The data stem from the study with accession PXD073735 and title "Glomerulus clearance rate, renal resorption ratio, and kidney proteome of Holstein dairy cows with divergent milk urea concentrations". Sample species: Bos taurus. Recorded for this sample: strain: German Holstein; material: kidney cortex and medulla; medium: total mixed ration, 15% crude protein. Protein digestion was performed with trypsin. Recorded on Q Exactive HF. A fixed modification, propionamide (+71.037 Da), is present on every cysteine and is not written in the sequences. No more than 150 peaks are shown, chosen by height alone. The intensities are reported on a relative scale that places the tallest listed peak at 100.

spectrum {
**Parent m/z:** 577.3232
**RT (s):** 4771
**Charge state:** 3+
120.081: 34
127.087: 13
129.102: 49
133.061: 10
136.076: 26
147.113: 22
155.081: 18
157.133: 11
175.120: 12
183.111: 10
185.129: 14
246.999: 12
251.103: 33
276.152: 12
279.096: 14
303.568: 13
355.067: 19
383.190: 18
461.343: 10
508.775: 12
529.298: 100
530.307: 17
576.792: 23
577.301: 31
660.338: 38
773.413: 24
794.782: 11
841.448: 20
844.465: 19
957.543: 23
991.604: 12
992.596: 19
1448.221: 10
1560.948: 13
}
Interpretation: LKEVFPTAALMPGVEK
Posterior probability: 0.90
Could also be: -
Calculated mass: 1728.9484 Da; Mass error: -0.4 ppm; Matched intensity: 56%; Backbone bonds with an ion: 7 of 15; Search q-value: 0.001; Source protein: Pseudouridine 5'-phosphatase (PUDP, A0AAA9S7Z9); Taxon: Bos taurus; Residues whose order the peaks leave open: L1-P6, T7-A8, P12-V14
Ions assigned: y1 (147.113); y2 (276.152); y5 (529.298); y6 (660.338); y7 (773.413); y8 (844.465); y10++ (508.775); b9 (957.543); y1-H2O (129.102); internal-PG-CO (127.087); internal-PG (155.081); internal-AL-CO (157.133); internal-AL (185.129); internal-PGVE (383.190); imm(F) (120.081)